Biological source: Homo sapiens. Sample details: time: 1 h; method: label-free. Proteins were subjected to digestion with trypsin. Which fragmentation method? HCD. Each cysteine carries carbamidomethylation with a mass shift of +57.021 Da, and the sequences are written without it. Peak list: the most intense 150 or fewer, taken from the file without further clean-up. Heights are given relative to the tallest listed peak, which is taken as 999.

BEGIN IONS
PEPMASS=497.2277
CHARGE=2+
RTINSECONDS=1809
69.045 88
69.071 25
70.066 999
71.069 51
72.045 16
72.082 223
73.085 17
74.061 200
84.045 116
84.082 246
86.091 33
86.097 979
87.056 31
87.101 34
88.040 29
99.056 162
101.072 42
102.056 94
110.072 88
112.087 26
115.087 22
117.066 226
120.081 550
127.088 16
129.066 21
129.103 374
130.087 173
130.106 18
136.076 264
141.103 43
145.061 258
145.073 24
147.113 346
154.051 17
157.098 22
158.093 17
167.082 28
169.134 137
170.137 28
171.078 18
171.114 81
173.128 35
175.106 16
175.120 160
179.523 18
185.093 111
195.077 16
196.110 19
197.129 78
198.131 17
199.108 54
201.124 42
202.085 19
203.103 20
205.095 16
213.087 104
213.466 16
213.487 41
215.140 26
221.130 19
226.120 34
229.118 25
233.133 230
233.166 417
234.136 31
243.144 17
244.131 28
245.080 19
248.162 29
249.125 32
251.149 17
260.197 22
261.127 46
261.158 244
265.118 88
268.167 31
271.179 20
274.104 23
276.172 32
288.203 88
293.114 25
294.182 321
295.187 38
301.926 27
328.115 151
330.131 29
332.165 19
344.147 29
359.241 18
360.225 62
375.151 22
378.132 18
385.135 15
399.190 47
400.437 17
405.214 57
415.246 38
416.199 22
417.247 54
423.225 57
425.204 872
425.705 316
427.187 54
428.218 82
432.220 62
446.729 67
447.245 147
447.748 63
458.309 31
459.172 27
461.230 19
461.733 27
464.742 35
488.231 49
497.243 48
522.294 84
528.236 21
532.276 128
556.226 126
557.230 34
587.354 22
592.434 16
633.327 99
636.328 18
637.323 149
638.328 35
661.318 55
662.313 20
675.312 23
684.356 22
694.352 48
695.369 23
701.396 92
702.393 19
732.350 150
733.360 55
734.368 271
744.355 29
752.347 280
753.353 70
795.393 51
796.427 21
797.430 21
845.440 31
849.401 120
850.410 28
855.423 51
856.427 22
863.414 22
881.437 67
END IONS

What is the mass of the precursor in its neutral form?
Subtract 1.00728 from the m/z and multiply the result by 2: 992.441 Da.

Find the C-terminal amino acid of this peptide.
K, lysine.

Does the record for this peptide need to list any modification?
No, nothing to report.

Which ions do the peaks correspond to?
y1 +K (147.113) | y2 +F (294.182) | y3 +E (423.225) | y4 +V (522.294) | y5 +D (637.323) | y6 +D (752.347) | y7 +P (849.401) | y7++ (425.204) | b2 +GS (145.061) | y1-H2O (129.103) | y1-NH3 (130.087) | y2-H2O (276.172) | y3-H2O (405.214) | y7-H2O++ (416.199) | a2 (117.066) | parent-H2O++ (488.231) | PDD internal (328.115) | DDV internal (330.131) | DVE internal (344.147) | PDDV internal (427.187) | DDVE internal (459.172) | PDDVE internal (556.226) | P immonium (70.066) | V immonium (72.082) | E-H2O immonium (84.045) | K-NH3 immonium (84.082) | D immonium (88.040) | E immonium (102.056) | F immonium (120.081) | P immonium isotope (71.069) | V immonium isotope (73.085) | y1-H2O isotope (130.106) | y2 isotope (295.187) | y7++ isotope (425.705) | PDDVE internal isotope (557.230) | y5 isotope (638.328) | y6 isotope (753.353) | y7 isotope (850.410)

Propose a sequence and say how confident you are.
GSPDDVEFK
Probability correct: 99%
Probable second peptide in the scan: M(+15.99)LAEDELR, 2+, precursor 496.74. Ions: y1 (175.120) | b2 (261.127) | y2 (288.203) | b3 (332.165) | y3 (417.247) | y4 (532.276) | y5 (661.318) | y6 (732.350) | y7 (845.440)